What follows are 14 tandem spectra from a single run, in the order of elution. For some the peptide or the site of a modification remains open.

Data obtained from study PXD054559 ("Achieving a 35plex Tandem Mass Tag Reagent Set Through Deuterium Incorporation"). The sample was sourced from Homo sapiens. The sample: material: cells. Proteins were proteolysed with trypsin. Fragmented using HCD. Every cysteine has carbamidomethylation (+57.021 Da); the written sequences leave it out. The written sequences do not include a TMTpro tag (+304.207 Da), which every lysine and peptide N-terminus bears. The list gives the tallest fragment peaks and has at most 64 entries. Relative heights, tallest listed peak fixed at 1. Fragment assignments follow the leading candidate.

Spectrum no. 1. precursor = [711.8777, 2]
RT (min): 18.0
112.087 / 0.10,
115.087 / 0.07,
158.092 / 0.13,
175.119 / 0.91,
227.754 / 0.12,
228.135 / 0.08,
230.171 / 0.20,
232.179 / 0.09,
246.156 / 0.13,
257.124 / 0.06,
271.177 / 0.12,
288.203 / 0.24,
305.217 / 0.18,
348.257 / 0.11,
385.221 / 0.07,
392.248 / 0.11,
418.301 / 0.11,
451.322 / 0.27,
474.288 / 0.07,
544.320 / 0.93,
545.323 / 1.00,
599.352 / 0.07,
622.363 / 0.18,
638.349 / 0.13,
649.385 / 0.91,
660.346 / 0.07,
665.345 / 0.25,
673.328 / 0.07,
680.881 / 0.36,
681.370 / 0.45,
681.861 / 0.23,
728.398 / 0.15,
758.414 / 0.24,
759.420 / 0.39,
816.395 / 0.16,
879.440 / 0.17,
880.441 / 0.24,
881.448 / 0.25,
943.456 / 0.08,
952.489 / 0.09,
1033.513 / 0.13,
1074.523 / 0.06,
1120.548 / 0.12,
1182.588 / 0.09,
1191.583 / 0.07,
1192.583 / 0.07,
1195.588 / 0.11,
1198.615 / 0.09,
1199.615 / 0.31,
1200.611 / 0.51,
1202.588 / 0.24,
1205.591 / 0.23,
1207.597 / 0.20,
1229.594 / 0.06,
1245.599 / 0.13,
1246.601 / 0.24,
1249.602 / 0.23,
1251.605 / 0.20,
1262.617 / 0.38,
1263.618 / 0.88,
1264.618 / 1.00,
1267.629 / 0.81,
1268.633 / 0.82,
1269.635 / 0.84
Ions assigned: 175.119 [y1], 288.203 [y2], 544.320 [y5], 758.414 [y7], 392.248 [b1], 665.345 [b4], 879.440 [b6], 158.092 [y1-NH3], 271.177 [y2-NH3], 385.221 [y3-NH3], 112.087 [immonium R-NH3], 305.217 [tag ion]
Candidate: SGTDVDAANLR, 0.70

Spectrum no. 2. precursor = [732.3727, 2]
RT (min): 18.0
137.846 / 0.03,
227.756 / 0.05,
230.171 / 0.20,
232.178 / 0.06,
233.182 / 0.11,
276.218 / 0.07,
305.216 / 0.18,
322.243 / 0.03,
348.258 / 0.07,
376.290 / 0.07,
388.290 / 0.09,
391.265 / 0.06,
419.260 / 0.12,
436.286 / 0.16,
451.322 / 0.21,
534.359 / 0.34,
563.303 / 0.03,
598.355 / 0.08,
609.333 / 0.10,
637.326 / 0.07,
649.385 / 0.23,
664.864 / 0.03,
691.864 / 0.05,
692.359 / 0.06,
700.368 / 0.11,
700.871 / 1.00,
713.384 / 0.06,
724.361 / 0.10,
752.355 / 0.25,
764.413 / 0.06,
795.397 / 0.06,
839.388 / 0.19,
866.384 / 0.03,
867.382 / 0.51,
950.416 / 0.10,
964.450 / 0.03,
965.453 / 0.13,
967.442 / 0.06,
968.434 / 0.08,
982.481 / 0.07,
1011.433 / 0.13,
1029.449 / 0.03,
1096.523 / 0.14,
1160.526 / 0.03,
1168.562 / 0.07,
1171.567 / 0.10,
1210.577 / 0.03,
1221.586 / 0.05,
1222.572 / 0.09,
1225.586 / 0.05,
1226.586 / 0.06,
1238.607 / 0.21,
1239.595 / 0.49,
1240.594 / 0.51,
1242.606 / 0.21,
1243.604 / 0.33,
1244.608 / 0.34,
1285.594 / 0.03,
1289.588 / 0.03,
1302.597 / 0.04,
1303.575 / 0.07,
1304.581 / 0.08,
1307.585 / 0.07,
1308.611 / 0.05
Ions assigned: 451.322 [y1], 598.355 [y2], 713.384 [y3], 866.384 [b5], 534.359 [y2-CH4SO], 649.385 [y3-CH4SO], 764.413 [y4-CH4SO], 348.258 [a1], 700.368 [parent-CH4SO++], 305.216 [tag ion]
Candidate: AEMDDM[Oxidation]K, 0.25

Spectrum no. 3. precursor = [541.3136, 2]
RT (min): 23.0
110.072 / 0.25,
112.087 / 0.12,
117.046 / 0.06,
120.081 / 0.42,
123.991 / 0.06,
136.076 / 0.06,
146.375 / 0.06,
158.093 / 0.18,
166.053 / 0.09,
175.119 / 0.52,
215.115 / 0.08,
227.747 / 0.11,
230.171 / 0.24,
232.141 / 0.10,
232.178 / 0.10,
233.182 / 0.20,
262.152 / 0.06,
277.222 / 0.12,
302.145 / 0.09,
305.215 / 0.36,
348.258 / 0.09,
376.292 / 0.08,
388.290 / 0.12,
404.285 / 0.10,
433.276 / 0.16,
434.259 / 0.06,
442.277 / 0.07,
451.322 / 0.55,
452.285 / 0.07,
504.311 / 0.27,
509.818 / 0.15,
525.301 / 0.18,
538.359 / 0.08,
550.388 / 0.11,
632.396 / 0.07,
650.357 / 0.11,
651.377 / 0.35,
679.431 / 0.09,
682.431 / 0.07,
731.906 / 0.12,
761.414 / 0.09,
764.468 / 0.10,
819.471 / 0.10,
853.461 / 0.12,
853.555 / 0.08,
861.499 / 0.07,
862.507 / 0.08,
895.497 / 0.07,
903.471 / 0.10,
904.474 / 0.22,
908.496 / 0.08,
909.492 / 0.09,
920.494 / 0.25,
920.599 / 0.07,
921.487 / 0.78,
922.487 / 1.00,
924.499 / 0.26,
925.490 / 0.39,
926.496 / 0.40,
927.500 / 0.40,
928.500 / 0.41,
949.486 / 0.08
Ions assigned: none made
Candidate: unassigned

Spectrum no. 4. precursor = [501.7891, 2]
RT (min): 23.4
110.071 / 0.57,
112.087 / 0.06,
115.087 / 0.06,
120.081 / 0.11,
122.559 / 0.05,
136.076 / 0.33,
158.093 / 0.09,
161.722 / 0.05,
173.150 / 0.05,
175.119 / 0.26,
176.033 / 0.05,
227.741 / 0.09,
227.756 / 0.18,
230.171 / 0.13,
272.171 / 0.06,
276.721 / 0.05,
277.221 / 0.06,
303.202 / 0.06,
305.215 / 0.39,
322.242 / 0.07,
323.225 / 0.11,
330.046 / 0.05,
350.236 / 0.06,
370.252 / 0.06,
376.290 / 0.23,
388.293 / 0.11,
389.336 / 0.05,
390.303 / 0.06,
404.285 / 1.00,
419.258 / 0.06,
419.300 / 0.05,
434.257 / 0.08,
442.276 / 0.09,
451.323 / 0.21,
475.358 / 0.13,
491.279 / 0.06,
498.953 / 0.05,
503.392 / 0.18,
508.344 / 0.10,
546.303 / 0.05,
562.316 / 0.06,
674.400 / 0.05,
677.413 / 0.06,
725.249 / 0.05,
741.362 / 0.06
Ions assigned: none made
Candidate: unknown

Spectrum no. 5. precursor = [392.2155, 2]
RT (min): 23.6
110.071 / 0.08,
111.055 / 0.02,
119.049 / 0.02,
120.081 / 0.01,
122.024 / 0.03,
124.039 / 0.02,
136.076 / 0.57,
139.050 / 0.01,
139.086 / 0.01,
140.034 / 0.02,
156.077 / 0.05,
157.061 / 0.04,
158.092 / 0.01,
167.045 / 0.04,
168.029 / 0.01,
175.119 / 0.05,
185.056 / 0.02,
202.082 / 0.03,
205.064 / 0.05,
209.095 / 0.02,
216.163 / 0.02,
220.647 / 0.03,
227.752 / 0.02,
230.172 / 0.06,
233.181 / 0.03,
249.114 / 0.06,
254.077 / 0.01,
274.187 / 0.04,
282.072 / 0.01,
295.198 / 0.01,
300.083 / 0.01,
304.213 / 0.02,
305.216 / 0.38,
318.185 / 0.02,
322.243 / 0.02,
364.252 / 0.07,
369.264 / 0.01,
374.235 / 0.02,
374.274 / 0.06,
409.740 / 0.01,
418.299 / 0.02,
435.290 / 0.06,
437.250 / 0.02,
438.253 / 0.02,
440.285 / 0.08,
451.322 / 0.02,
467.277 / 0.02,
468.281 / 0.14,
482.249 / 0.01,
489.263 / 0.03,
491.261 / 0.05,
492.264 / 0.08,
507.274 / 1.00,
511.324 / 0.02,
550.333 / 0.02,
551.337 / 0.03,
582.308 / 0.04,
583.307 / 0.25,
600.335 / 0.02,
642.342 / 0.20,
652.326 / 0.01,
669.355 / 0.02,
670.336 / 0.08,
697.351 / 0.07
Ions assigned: none made
Candidate: none found

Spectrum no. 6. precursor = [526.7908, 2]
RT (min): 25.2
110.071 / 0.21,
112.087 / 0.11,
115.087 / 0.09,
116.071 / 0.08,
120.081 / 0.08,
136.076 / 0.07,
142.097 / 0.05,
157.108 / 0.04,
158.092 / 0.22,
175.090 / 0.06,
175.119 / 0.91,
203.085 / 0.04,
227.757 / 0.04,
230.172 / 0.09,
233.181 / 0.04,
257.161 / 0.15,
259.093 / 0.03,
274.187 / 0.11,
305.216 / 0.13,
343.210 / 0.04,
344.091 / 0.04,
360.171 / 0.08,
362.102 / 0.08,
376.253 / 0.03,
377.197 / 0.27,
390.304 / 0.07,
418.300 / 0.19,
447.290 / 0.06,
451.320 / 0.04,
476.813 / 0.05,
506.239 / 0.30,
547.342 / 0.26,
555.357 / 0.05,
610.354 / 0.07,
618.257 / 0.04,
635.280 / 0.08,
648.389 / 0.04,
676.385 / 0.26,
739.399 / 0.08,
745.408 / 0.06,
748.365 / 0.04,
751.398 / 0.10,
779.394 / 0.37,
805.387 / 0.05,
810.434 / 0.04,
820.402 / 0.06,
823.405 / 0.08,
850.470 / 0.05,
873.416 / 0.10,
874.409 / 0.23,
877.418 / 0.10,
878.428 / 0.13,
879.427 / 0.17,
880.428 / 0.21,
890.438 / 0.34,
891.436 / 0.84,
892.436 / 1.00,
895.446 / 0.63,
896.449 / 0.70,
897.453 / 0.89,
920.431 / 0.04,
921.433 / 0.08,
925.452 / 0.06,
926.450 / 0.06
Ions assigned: none made
Candidate: no peptide assigned

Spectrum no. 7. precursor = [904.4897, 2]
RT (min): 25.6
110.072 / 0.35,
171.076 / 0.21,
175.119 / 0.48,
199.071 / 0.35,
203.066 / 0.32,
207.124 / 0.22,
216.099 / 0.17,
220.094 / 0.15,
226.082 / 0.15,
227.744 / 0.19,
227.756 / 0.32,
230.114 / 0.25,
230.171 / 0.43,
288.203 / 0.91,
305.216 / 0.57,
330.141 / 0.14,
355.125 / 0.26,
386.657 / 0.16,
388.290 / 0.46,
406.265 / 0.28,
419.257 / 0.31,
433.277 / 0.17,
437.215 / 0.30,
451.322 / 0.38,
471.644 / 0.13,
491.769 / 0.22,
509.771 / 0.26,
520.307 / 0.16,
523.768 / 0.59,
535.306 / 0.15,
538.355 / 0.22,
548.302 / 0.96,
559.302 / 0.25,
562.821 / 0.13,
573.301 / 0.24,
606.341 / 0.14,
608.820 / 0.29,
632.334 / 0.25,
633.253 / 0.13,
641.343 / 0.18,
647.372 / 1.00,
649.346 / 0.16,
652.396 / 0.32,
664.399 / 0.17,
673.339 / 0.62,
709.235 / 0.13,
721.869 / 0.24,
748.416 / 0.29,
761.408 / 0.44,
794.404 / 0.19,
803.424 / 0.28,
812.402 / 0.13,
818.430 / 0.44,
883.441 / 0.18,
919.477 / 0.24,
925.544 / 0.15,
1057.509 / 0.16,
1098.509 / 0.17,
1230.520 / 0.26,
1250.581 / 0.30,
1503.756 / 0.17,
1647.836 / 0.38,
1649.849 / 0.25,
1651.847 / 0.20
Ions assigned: 451.322 [y1], 538.355 [y2], 652.396 [y3], 925.544 [y6], 406.265 [b1], 535.306 [b2], 649.346 [b3], 883.441 [b5], 1057.509 [b7], 305.216 [tag ion]
Candidate: TENFSSSVNSK, 0.90
Modifications: only the fixed ones
Explained intensity: 14%

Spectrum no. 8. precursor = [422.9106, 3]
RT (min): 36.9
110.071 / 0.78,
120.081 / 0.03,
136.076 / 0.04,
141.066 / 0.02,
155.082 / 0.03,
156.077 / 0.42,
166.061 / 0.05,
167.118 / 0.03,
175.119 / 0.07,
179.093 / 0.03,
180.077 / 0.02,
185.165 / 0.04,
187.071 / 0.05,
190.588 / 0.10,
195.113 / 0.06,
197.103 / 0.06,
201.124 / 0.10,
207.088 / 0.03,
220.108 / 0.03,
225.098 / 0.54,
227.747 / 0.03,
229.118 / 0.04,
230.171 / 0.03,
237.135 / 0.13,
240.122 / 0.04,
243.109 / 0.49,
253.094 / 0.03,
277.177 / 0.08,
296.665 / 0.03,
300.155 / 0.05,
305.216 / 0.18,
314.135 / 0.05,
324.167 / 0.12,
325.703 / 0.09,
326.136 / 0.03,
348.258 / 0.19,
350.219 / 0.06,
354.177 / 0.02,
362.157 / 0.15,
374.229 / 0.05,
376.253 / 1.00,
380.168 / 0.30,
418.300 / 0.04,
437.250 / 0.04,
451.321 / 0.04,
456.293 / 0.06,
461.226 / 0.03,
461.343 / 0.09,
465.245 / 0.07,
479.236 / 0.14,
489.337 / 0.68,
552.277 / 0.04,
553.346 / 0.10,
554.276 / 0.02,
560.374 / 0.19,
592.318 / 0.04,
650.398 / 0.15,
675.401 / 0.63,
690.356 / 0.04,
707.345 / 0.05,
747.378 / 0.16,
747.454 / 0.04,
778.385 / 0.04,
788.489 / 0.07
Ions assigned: none made
Candidate: no peptide assigned

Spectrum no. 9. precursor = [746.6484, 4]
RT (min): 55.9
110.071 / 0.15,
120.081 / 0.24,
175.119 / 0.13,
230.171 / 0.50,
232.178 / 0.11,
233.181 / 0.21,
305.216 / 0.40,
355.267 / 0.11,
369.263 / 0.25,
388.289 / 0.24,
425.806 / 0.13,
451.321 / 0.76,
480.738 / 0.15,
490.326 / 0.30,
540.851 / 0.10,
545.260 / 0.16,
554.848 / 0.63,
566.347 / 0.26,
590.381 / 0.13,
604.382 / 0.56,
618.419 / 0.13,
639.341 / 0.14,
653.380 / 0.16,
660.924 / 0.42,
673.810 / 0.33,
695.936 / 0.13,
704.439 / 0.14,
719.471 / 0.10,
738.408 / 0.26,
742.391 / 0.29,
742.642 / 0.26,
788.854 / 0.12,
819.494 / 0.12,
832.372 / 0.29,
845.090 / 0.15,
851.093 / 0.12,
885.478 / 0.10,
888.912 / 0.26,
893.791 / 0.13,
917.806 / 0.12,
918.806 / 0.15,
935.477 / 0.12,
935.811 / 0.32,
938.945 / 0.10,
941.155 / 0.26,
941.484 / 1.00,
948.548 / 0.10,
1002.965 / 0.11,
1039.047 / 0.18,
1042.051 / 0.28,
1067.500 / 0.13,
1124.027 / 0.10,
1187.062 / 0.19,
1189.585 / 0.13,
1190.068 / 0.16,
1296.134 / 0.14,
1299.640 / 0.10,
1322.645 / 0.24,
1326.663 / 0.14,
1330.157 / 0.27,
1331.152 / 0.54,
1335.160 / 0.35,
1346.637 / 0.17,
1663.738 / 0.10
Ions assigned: none made
Candidate: unassigned

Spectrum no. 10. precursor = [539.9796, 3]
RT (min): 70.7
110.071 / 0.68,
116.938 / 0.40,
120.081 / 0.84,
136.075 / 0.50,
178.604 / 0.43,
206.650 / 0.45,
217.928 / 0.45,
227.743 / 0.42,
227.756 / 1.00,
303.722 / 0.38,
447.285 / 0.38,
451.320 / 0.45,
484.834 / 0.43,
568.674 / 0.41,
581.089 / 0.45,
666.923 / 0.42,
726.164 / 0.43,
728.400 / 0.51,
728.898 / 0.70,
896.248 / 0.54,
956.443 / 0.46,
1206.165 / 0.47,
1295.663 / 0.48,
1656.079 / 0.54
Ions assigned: none made
Candidate: not identified

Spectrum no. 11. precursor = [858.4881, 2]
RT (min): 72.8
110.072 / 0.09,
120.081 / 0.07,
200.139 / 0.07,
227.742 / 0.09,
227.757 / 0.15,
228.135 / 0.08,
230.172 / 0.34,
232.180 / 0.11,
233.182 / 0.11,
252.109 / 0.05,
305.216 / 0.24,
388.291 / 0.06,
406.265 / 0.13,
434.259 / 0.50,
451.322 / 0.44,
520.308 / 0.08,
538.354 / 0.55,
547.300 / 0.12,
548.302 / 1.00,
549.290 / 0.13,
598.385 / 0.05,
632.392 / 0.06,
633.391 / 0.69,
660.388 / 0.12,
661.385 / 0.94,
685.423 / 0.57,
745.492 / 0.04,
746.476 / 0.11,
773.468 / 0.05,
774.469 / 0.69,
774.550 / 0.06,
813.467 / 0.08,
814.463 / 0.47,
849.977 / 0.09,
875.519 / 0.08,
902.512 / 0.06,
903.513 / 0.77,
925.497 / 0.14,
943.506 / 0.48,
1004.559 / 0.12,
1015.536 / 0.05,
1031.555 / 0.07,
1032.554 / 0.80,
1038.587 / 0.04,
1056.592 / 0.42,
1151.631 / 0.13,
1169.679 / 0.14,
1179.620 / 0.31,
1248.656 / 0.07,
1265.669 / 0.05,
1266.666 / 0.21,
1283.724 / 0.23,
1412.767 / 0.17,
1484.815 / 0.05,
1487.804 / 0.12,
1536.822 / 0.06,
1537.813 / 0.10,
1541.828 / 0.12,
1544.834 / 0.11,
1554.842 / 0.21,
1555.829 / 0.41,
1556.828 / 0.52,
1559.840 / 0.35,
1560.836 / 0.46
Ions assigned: 451.322 [y1], 538.354 [y2], 685.423 [y3], 814.463 [y4], 434.259 [b1], 661.385 [b4], 774.469 [b5], 1265.669 [b10], 925.497 [y6-NH3], 1038.587 [y7-NH3], 406.265 [a1], 633.391 [a4], 746.476 [a5], 849.977 [parent-NH3++], 228.135 [internal GAV], 120.081 [immonium F], 305.216 [tag ion]
Candidate: EGAVLAGEFSK, 0.70

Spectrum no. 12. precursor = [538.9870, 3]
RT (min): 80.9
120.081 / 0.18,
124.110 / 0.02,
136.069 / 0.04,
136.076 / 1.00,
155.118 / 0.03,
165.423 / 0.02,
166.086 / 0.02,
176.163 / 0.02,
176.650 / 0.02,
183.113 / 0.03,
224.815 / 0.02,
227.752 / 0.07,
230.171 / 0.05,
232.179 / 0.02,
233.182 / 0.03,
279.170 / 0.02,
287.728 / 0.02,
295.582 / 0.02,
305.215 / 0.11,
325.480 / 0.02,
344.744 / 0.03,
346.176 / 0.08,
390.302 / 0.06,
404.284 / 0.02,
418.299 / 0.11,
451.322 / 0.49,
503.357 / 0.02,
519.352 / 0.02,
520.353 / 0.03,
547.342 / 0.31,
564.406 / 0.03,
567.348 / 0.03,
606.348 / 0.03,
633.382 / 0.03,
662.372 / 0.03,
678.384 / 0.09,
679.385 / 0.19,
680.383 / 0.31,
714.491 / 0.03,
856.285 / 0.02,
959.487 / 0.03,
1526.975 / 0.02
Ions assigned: none made
Candidate: none found

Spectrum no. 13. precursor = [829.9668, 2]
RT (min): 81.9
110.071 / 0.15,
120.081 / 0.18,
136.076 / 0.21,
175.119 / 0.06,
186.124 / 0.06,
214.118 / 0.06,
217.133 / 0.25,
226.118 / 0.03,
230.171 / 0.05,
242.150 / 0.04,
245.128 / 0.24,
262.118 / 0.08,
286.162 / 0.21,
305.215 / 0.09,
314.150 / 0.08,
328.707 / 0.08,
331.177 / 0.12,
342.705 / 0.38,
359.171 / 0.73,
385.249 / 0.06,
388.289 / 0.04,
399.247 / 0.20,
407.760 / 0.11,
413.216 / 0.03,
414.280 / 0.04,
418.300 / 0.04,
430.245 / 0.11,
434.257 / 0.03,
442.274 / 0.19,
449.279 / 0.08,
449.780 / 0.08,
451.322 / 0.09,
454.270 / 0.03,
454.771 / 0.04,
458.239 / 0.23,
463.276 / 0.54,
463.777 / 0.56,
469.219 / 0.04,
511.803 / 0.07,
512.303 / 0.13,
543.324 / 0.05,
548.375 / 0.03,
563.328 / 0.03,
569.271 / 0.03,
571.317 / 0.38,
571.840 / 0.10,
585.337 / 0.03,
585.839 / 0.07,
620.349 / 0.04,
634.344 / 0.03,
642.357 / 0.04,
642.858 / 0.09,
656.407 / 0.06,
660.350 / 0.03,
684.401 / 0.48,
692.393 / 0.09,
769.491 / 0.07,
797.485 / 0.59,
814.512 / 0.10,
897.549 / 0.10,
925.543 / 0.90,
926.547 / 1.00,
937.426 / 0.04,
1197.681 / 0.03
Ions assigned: none made
Candidate: unidentified

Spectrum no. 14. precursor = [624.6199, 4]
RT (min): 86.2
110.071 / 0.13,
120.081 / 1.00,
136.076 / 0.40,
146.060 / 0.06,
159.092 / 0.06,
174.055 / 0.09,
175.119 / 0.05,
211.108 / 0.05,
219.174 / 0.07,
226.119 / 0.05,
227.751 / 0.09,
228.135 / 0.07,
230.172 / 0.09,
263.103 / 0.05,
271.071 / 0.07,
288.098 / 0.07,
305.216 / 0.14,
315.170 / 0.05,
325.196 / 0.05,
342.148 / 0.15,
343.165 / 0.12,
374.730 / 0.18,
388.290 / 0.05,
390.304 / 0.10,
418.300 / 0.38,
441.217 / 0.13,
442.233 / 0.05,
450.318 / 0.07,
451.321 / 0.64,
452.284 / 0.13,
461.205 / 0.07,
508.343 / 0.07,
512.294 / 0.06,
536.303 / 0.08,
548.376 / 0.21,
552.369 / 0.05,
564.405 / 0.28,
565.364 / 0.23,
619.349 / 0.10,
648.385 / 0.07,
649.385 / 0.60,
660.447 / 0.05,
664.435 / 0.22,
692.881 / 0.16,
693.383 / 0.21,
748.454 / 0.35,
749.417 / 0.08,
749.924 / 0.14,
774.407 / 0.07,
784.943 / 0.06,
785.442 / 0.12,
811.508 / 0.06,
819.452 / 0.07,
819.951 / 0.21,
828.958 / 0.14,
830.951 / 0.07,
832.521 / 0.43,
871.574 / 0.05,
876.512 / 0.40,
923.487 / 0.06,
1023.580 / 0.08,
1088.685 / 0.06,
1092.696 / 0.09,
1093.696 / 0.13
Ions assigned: none made
Candidate: none found